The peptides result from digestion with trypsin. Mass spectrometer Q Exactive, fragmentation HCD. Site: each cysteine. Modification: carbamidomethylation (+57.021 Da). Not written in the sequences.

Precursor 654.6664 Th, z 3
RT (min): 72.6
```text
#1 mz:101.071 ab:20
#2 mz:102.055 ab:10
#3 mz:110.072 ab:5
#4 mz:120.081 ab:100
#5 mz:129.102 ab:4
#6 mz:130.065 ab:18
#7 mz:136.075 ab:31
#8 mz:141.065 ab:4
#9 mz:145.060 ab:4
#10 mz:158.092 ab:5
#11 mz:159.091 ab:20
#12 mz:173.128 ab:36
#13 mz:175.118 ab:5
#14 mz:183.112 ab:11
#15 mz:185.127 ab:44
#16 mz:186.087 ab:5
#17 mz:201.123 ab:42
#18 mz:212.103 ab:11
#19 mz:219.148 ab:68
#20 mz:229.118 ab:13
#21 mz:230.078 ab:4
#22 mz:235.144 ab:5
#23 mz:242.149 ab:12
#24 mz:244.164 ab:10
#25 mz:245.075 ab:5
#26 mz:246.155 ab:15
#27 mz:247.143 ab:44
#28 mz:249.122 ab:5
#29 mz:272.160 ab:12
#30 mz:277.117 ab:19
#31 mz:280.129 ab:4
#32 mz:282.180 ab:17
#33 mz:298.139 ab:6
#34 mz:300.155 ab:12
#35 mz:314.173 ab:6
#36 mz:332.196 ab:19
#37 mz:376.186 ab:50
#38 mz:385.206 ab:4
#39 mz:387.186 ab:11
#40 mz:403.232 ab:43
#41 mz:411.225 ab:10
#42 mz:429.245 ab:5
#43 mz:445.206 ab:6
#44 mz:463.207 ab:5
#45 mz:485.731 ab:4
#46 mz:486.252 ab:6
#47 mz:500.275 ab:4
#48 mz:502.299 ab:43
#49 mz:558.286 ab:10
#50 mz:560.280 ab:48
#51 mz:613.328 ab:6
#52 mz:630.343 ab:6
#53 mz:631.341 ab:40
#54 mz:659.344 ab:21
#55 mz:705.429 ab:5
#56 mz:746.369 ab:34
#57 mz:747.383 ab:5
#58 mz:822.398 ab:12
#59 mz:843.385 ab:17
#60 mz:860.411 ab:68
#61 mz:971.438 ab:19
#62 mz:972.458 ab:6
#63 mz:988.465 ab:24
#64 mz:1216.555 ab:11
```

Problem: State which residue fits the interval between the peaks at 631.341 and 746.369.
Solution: A difference of 115.028 is observed; it matches aspartate (D), residue mass 115.027.

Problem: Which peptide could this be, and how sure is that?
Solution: VFEVSLADLQNDEVAFR[+10.0083] 99%

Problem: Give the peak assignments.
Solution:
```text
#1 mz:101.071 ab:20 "imm(Q)"
#2 mz:102.055 ab:10 "imm(E)"
#3 mz:110.072 ab:5 "unknown"
#4 mz:120.081 ab:100 "imm(F)"
#5 mz:129.102 ab:4 "unknown"
#6 mz:130.065 ab:18 "unknown"
#7 mz:136.075 ab:31 "unknown"
#8 mz:141.065 ab:4 "unknown"
#9 mz:145.060 ab:4 "unknown"
#10 mz:158.092 ab:5 "unknown"
#11 mz:159.091 ab:20 "unknown"
#12 mz:173.128 ab:36 "internal SL-CO"
#13 mz:175.118 ab:5 "unknown"
#14 mz:183.112 ab:11 "internal SL-H2O"
#15 mz:185.127 ab:44 "y1"
#16 mz:186.087 ab:5 "unknown"
#17 mz:201.123 ab:42 "internal SL"
#18 mz:212.103 ab:11 "unknown"
#19 mz:219.148 ab:68 "a2"
#20 mz:229.118 ab:13 "internal EV"
#21 mz:230.078 ab:4 "internal ND"
#22 mz:235.144 ab:5 "unknown"
#23 mz:242.149 ab:12 "internal LQ"
#24 mz:244.164 ab:10 "unknown"
#25 mz:245.075 ab:5 "internal DE"
#26 mz:246.155 ab:15 "unknown"
#27 mz:247.143 ab:44 "b2"
#28 mz:249.122 ab:5 "internal FE-CO"
#29 mz:272.160 ab:12 "internal SLA"
#30 mz:277.117 ab:19 "internal FE"
#31 mz:280.129 ab:4 "unknown"
#32 mz:282.180 ab:17 "unknown"
#33 mz:298.139 ab:6 "unknown"
#34 mz:300.155 ab:12 "internal LAD"
#35 mz:314.173 ab:6 "unknown"
#36 mz:332.196 ab:19 "y2"
#37 mz:376.186 ab:50 "b3"
#38 mz:385.206 ab:4 "unknown"
#39 mz:387.186 ab:11 "internal SLAD"
#40 mz:403.232 ab:43 "y3"
#41 mz:411.225 ab:10 "unknown"
#42 mz:429.245 ab:5 "unknown"
#43 mz:445.206 ab:6 "unknown"
#44 mz:463.207 ab:5 "unknown"
#45 mz:485.731 ab:4 "y8-H2O++"
#46 mz:486.252 ab:6 "unknown"
#47 mz:500.275 ab:4 "unknown"
#48 mz:502.299 ab:43 "y4"
#49 mz:558.286 ab:10 "unknown"
#50 mz:560.280 ab:48 "unknown"
#51 mz:613.328 ab:6 "y5-H2O"
#52 mz:630.343 ab:6 "unknown"
#53 mz:631.341 ab:40 "y5"
#54 mz:659.344 ab:21 "unknown"
#55 mz:705.429 ab:5 "unknown"
#56 mz:746.369 ab:34 "y6"
#57 mz:747.383 ab:5 "unknown"
#58 mz:822.398 ab:12 "unknown"
#59 mz:843.385 ab:17 "y7-NH3"
#60 mz:860.411 ab:68 "y7"
#61 mz:971.438 ab:19 "y8-NH3"
#62 mz:972.458 ab:6 "unknown"
#63 mz:988.465 ab:24 "y8"
#64 mz:1216.555 ab:11 "unknown"
```

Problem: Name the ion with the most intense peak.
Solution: m/z 120.081 = imm(F); the immonium ion of phenylalanine.

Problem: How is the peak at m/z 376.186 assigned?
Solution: m/z 376.186 corresponds to b3, i.e. the first 3 residues (VFE), charge 1+.

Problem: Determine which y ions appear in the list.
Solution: y1, y2, y3, y4, y5, y6, y7 and y8.